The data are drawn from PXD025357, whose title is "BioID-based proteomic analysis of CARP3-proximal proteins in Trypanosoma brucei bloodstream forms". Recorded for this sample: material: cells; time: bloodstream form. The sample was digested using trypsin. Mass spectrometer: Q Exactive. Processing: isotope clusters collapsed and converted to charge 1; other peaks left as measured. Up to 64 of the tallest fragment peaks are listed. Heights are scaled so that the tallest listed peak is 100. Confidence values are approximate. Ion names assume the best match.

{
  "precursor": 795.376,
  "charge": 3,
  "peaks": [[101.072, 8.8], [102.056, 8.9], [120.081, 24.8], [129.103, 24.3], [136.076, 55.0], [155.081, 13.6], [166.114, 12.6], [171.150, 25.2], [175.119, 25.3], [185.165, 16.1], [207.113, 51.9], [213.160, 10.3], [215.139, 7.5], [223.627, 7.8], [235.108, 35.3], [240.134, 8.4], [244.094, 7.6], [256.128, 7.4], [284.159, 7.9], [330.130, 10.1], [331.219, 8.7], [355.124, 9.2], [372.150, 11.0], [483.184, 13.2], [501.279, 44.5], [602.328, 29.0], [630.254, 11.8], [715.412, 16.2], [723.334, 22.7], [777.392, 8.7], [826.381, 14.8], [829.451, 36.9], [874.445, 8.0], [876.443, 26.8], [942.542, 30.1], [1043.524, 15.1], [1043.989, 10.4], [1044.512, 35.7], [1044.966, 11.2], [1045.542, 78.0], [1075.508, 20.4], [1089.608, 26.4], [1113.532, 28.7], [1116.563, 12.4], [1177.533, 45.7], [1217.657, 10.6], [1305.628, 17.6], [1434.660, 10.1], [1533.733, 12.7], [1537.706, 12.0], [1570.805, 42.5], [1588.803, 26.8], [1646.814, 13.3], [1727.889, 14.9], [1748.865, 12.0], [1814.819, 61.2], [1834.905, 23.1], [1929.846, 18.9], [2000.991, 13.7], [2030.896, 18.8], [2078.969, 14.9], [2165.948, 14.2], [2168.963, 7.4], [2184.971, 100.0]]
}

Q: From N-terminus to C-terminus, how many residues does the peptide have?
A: 21 amino acid residues.

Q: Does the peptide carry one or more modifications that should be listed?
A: Yes, it is modified: oxidation on M14.

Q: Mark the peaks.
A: y_1 = 175.119 | y_10 = 1177.533 | y_11 = 1305.628 | y_12 = 1434.660 | y_13 = 1533.733 | y_14 = 1646.814 | y_15++ = 874.445 | y_16 = 1834.905 | y_18 = 2078.969 | y_19++ = 1075.508 | b_2 = 235.108 | y_4-NH3 = 501.279 | y_10-CH4SO = 1113.532 | a_2 = 207.113 | E immonium = 102.056 | F immonium = 120.081 | Y immonium = 136.076

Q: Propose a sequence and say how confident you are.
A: AYADESTLVEKPGM(ox)DENPFVR
Probability correct: 98%

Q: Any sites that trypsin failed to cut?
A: Missed cleavages: none.